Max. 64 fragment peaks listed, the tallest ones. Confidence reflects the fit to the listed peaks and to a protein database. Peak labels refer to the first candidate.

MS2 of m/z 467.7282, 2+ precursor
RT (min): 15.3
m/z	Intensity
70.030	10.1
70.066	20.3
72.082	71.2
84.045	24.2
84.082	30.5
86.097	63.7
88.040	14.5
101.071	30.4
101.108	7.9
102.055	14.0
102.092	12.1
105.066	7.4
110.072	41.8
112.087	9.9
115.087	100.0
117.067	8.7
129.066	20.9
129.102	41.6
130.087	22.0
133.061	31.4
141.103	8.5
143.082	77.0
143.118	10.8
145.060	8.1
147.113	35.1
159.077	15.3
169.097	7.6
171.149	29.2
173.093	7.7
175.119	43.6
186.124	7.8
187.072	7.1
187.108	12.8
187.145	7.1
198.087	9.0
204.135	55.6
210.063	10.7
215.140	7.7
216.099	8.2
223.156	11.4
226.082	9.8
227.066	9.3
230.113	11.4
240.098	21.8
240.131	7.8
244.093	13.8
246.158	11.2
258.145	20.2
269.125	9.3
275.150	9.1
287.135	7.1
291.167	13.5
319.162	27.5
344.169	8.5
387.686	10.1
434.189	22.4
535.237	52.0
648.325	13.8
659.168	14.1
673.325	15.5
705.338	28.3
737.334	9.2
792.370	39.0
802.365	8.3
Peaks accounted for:
| m/z | ion |
|---|---|
| 147.11 | y1 +K |
| 204.14 | y2 +G |
| 319.16 | y3 +D |
| 434.19 | y4 +D |
| 535.24 | y5 +T |
| 648.33 | y6 +L |
| 705.34 | y7 +G |
| 792.37 | y8 +S |
| 143.08 | b2 +AA |
| 230.11 | b3 +S |
| 287.14 | b4 +G |
| 129.10 | y1-H2O |
| 130.09 | y1-NH3 |
| 186.12 | y2-H2O |
| 187.11 | y2-NH3 |
| 344.17 | y7-H2O^2+ |
| 387.69 | y8-H2O^2+ |
| 269.13 | b4-H2O |
| 115.09 | a2 |
| 117.07 | internal SG-CO |
| 145.06 | internal SG |
| 159.08 | internal AS |
| 187.15 | internal LT-CO |
| 198.09 | internal ASG-H2O |
| 215.14 | internal LT |
| 216.10 | internal ASG |
| 258.15 | internal SGL |
| 84.08 | imm. K-NH3 |
| 86.10 | imm. L/I |
| 88.04 | imm. D |
| 101.11 | imm. K |
Best candidate: AASGLTDDGK - very high
Precursor error: +1.6 ppm | Share of listed intensity explained: 58% | Measured neutral mass: 933.442 Da | Order not fixed by the main ion series: none

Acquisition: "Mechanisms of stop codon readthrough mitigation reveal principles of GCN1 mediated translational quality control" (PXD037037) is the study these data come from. Species in the dataset: Caenorhabditis elegans and Homo sapiens. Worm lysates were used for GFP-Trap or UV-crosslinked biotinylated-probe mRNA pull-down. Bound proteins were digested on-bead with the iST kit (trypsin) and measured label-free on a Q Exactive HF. Proteins were proteolysed with trypsin. Acquired on Q Exactive HF with HCD.